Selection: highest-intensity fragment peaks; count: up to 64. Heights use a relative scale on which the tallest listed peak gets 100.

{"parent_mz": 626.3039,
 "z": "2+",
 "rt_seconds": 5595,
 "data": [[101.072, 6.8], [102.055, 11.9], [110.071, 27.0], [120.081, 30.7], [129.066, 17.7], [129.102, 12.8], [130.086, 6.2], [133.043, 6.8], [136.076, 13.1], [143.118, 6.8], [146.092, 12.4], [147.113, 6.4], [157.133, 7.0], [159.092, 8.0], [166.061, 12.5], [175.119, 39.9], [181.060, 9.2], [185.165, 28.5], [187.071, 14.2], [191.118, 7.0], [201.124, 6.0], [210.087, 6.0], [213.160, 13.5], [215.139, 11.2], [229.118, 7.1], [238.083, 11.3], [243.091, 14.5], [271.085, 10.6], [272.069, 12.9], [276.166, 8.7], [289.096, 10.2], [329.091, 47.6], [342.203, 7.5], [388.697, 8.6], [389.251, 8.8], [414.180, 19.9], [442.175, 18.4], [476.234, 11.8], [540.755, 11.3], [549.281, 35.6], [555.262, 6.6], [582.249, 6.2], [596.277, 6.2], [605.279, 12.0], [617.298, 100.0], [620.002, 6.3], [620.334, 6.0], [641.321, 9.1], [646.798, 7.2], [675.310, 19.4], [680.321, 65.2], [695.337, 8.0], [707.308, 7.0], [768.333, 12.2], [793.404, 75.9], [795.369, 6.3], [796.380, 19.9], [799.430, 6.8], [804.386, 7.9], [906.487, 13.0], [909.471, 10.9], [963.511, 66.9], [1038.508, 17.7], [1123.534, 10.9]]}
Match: QC[+57.0215]GLLMC[+57.0215]ITR
ID confidence: firm, 99%
Also possible: n/a
PTMs: carbamidomethylation on C2 and carbamidomethylation on C7; Molecular formula: C50H90N16O15S3; Theoretical neutral mass: 1250.5934 Da; Bonds covered: 9 of 9; Taxon: Mus musculus; Observed mass: 1250.593 Da
Peak annotations: {"101.072": "a1", "133.043": "imm. C(cam)", "175.119": "y1", "215.139": "int. IT", "271.085": "b2-H2O", "272.069": "b2-NH3", "276.166": "y2", "289.096": "b2", "329.091": "b3-NH3", "388.697": "y6-NH3^2", "389.251": "y3", "442.175": "b4-NH3", "549.281": "y4", "555.262": "b5-NH3", "617.298": "prec-H2O^2", "680.321": "y5", "793.404": "y6", "906.487": "y7", "963.511": "y8", "1123.534": "y9"}

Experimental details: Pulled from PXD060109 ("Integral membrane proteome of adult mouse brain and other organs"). Source species: Mus musculus. Recorded for this sample: genotype: wild type; material: forebrain; extract: integral membrane fraction (carbonate-extracted); time: adult. Proteins were proteolysed with trypsin.